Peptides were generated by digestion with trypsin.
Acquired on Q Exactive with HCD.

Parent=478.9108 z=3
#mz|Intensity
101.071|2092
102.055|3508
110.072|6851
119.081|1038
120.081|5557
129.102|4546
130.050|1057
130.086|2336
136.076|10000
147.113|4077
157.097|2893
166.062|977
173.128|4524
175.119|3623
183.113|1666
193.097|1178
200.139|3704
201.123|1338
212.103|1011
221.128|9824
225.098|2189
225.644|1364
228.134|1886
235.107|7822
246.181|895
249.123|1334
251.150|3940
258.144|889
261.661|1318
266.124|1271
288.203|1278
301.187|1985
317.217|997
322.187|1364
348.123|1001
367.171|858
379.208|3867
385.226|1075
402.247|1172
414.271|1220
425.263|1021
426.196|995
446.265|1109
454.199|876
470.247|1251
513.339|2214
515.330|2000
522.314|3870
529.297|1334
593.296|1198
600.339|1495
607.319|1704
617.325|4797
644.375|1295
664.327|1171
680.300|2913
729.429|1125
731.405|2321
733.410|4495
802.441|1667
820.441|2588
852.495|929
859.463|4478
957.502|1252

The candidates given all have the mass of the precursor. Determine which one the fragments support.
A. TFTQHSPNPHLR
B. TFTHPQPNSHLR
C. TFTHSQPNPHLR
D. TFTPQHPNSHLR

A, i.e. TFTQHSPNPHLR.

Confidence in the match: 0.99
Identified fragments: immonium Q 101.071; immonium H 110.072; immonium F 120.081; y1 175.119; a2 221.128; b2 249.123; y4(2+) 261.661; y2 288.203; TQH internal 367.171; y3 425.263; y8-H2O(2+) 470.247; y4 522.314; y6 733.410; y7 820.441; y8 957.502